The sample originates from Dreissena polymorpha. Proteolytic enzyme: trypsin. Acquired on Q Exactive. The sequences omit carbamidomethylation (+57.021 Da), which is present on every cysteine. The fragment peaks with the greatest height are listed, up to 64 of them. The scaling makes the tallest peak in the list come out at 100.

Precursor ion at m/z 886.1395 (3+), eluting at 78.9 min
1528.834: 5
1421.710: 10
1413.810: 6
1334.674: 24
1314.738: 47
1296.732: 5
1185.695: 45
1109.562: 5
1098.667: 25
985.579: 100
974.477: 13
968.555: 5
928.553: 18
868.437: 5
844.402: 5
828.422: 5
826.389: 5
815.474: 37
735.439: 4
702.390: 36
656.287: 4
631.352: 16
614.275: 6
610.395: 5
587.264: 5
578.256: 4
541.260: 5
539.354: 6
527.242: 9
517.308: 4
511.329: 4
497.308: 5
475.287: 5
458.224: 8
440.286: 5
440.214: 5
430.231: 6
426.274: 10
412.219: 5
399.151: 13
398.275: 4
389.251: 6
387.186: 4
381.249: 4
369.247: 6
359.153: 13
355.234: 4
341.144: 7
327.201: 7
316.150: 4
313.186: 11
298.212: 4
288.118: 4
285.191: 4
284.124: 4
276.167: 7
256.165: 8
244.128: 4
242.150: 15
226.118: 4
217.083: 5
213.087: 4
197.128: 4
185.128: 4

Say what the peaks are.
ion	m/z
b3	242.150
a4	285.191
b4	313.186
a5	398.275
b5	426.274
y4	475.287
b6	539.354
b7	610.395
y6	735.439
y15^2	868.437
y17^2	974.477
y9	1109.562
y11	1334.674
y12	1421.710

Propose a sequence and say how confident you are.
  AVAALLAVPDADKSPQMNEFLSQIK 99%